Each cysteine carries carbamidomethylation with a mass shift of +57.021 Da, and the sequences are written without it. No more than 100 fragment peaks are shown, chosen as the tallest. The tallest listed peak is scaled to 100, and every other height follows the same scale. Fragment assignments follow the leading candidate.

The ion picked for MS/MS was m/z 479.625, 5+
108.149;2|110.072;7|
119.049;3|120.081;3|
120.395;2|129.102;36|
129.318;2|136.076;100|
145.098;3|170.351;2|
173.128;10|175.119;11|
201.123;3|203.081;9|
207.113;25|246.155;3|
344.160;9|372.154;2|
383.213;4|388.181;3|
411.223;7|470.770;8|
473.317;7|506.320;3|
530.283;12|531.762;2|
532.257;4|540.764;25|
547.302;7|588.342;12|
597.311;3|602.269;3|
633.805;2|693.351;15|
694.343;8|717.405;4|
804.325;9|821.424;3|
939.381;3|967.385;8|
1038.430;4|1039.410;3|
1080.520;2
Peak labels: y1 175.119 | y2 246.155 | y3 383.213 | y4 530.283 | y5 693.351 | y6++ 411.223 | y9 1080.520 | y9++ 540.764 | y10++ 597.311 | b9 1038.430 | y9-H2O++ 531.762 | y9-NH3++ 532.257 | a2 207.113 | internal GSDK 388.181 | Imm-H 110.072 | Imm-F 120.081 | Imm-Y 136.076
Possible identities:
#1 AYSDMREANYIGSDKYFHAR, 90%
Calculated monoisotopic mass: 2393.0859 Da
Explained intensity: 59%
Cleavages seen: 9 of 19
Measured neutral mass: 2393.089 Da
Residues whose order the peaks leave open: A1-N9, G12-D14

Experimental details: Species sampled: Homo sapiens. The sample: run type: fraction series; material: kidney cortex biopsy, pooled; fraction: gel slice 23. The proteins underwent trypsin digestion. Measurements were performed with Q Exactive HF as the instrument.